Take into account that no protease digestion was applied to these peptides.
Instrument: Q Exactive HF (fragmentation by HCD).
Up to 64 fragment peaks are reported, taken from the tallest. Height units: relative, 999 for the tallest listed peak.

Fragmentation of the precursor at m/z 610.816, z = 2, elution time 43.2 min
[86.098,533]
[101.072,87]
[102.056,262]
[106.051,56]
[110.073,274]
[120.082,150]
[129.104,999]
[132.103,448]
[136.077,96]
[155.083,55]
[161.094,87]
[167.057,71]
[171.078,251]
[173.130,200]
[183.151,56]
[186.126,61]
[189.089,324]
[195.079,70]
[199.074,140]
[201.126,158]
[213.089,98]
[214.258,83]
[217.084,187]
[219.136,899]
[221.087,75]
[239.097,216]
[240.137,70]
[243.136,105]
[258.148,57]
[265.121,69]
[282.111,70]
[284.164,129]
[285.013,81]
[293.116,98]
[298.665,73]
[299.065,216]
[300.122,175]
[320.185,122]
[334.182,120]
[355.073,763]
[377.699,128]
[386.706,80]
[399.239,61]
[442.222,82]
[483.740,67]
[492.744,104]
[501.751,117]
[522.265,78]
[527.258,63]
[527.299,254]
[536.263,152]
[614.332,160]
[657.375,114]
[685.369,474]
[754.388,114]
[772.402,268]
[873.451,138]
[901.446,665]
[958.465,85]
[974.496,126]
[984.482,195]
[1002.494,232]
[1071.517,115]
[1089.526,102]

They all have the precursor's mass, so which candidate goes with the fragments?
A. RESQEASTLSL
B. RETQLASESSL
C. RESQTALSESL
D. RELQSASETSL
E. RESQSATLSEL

Pick D, RELQSASETSL. b and y ion matches: 5 for A, 5 for B, 6 for C, 14 for D and 3 for E.

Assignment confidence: almost certain
Peaks accounted for: {"86.098": "imm. L/I", "101.072": "imm. Q", "102.056": "imm. E", "132.103": "y1", "161.094": "int(TS-CO)", "171.078": "int(TS-H2O)", "189.089": "int(TS)", "199.074": "int(SE-H2O)", "201.126": "y2-H2O", "217.084": "int(SE)", "219.136": "y2", "243.136": "int(EL)", "298.665": "b5-H2O^2", "320.185": "y3", "334.182": "b6-H2O^2", "377.699": "b7-H2O^2", "386.706": "b7^2", "399.239": "b3", "442.222": "b8-H2O^2", "492.744": "b9-H2O^2", "501.751": "b9^2", "527.299": "b4", "536.263": "y5", "614.332": "b5", "657.375": "a6", "685.369": "b6", "754.388": "b7-H2O", "772.402": "b7", "873.451": "a8", "901.446": "b8", "974.496": "a9", "984.482": "b9-H2O", "1002.494": "b9", "1071.517": "b10-H2O", "1089.526": "b10"}